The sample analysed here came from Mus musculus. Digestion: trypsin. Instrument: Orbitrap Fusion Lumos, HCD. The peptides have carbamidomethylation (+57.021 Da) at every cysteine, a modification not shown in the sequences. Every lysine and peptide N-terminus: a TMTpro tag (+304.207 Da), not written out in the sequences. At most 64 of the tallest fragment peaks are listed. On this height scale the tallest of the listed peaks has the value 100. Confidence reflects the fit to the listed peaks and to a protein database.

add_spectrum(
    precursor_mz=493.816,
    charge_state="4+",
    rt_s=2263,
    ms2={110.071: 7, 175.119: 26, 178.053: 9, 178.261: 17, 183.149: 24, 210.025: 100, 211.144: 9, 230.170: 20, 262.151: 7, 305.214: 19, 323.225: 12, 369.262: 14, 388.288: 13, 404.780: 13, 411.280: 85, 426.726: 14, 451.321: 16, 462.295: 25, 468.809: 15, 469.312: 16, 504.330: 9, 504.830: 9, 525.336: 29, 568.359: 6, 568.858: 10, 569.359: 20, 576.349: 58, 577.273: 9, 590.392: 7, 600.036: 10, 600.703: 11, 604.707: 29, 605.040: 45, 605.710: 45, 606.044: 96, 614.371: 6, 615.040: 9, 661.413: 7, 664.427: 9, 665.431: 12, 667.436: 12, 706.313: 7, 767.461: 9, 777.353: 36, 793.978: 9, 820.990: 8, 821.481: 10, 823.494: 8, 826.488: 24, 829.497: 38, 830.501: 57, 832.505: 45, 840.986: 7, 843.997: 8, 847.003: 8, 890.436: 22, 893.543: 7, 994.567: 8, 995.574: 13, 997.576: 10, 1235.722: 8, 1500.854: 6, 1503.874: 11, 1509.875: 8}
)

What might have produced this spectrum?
{"KADIDLTKR": "98%"}

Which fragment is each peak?
175.119  y1 +R
411.280  y4 2+ +LTK
525.336  y6 2+ +ID
1235.722  y8 +AD
369.262  b1 2+ +K
404.780  b2 2+ +A
462.295  b3 2+ +D
576.349  b5 2+ +ID
590.392  y2-NH3
305.214  cleaved tag

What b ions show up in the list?
b1, b2, b3 and b5.

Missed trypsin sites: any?
2, after K1 and K8.